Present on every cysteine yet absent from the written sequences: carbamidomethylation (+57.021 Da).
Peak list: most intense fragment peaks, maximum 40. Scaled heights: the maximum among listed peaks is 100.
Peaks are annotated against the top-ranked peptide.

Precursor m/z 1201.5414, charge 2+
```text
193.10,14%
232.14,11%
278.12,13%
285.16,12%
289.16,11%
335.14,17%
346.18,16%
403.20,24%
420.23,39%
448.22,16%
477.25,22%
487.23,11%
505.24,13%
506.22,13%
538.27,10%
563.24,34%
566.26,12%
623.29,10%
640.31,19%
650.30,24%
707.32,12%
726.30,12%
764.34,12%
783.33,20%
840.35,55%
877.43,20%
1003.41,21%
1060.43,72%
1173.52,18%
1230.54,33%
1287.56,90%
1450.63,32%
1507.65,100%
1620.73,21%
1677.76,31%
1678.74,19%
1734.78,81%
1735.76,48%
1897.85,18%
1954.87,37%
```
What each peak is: 232.14 y2, 506.22 y5, 563.24 y6, 726.30 y7, 783.33 y8, 840.35 y9, 1003.41 y10, 1060.43 y11, 1173.52 y12, 1230.54 y13, 1287.56 y14, 1450.63 y15, 1507.65 y16, 1620.73 y17, 1677.76 y18, 1734.78 y19, 1897.85 y20, 1954.87 y21, 278.12 b3, 335.14 b4, 448.22 b5, 505.24 b6, 487.23 b6-H2O, 650.30 b7-H2O, 707.32 b8-H2O, 764.34 b9-H2O, 877.43 b10-H2O, 193.10 a2, 420.23 a5, 477.25 a6, 285.16 internal GGLG
Peptide candidates:
#1 GYGGLGYGGLGYGGLGYGGYGGGCGR, probability 99%
Mods: only the fixed ones
Chemical formula: C106H148N30O33S
Calculated mass: 2401.0546 Da
Precursor mass error: +5.7 ppm
Matched intensity: 84%
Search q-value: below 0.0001
Order taken from the database: G1-G3, G22-C24, G25-R26

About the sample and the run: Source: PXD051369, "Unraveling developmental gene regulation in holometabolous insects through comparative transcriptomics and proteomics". Sample origin: Bombyx mori. Conditions of this sample: material: whole animal; time: egg, freshly laid (white); stage: egg. Protein digestion was performed with trypsin. Fragmentation was carried out by HCD, with Orbitrap Exploris 480 as the instrument.